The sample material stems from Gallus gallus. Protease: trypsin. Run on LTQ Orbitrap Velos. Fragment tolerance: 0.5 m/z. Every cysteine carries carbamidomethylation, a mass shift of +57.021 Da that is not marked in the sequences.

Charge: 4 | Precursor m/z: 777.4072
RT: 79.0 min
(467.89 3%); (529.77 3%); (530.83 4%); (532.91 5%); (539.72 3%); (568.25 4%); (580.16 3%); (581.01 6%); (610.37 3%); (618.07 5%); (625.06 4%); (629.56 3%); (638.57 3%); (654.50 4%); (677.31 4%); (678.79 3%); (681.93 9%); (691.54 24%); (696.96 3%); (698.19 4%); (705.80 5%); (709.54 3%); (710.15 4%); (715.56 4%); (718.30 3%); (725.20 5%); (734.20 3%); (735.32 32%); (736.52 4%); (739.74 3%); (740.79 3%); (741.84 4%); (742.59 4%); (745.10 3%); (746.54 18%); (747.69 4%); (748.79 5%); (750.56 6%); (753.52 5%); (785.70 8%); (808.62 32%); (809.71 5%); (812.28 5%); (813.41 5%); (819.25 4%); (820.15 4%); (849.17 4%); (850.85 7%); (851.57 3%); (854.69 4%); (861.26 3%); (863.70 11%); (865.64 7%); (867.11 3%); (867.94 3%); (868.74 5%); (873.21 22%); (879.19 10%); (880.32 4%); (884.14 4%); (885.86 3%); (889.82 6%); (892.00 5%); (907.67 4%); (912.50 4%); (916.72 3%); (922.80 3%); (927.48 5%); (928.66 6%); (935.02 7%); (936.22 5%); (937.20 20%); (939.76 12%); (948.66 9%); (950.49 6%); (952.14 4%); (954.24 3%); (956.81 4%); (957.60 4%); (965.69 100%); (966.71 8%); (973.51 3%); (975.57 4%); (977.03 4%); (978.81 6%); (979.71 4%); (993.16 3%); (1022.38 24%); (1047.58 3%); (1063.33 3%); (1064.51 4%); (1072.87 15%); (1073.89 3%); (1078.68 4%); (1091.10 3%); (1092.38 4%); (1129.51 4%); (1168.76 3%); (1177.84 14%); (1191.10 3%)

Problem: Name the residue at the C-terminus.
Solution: R (arginine).

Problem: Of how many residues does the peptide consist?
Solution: 28 amino acid residues.

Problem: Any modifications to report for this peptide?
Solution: No, none to report.

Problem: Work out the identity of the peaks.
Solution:
735.32: y13²⁺
808.62: y14²⁺
873.21: y15²⁺
937.20: y16²⁺
965.69: y17²⁺
1022.38: y18²⁺
1072.87: y19²⁺
746.54: b14²⁺
863.70: b16²⁺
1177.84: b11 or y21²⁺

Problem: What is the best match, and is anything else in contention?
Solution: THTQDAVPLTLGQEFSGYVQQIKYGVAR
Reliability: almost certain

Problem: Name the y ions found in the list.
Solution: y13, y14, y15, y16, y17, y18 and y19.

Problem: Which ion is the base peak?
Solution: It is y17²⁺ at m/z 965.69: the last 17 residues (GQEFSGYVQQIKYGVAR), charge 2+.

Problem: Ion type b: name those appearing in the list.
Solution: b14 and b16.